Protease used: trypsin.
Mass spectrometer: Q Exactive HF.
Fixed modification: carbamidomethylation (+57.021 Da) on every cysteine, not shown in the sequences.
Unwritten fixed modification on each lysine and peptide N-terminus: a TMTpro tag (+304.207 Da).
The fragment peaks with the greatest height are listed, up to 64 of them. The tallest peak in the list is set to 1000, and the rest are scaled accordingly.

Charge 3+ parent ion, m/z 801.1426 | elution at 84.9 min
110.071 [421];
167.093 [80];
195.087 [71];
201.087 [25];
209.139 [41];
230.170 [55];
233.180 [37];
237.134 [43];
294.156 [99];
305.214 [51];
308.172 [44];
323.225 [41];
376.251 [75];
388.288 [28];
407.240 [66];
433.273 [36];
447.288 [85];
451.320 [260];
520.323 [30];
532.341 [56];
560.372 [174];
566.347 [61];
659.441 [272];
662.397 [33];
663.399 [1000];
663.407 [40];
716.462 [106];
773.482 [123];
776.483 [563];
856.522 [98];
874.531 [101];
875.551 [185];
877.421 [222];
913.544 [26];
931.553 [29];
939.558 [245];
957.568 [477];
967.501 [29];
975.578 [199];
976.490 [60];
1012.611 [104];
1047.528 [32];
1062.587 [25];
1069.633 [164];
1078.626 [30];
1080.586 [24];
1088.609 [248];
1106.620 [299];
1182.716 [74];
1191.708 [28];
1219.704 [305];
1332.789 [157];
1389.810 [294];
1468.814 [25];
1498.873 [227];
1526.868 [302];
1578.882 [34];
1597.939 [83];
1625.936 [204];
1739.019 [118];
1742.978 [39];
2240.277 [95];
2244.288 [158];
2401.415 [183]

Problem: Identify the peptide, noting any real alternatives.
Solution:
* AALVGGTTMIIGHVLPDK [99%]

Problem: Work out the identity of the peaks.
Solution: {"110.071": "imm H", "167.093": "internal-GH-CO", "195.087": "internal-GH", "209.139": "internal-HV-CO", "237.134": "internal-HV", "294.156": "internal-GHV", "305.214": "intact tag", "308.172": "internal-IGH", "376.251": "b(1)", "407.240": "internal-IGHV", "447.288": "b(2)", "451.320": "y(1)", "560.372": "b(3)", "566.347": "y(2)", "659.441": "b(4)", "663.399": "y(3)", "716.462": "b(5)", "773.482": "b(6)", "776.483": "y(4)", "856.522": "b(7)-H2O", "874.531": "b(7)", "875.551": "y(5)", "957.568": "b(8)-H2O", "975.578": "b(8)", "1012.611": "y(6)", "1069.633": "y(7)", "1078.626": "a(9)", "1088.609": "b(9)-H2O", "1106.620": "b(9)", "1182.716": "y(8)", "1191.708": "a(10)", "1219.704": "b(10)", "1332.789": "b(11)", "1389.810": "b(12)", "1498.873": "a(13)", "1526.868": "b(13)", "1597.939": "a(14)", "1625.936": "b(14)", "1739.019": "b(15)", "1742.978": "y(14)", "2401.415": "p"}

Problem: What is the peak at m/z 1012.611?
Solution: That peak, m/z 1012.611, is y(6): the last 6 residues (HVLPDK), charge 1+.

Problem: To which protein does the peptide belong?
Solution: Dihydropyrimidinase-related protein 5 (Dpysl5, Q9JHU0), residues 88 to 105.

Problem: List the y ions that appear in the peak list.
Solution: y1, y2, y3, y4, y5, y6, y7, y8 and y14.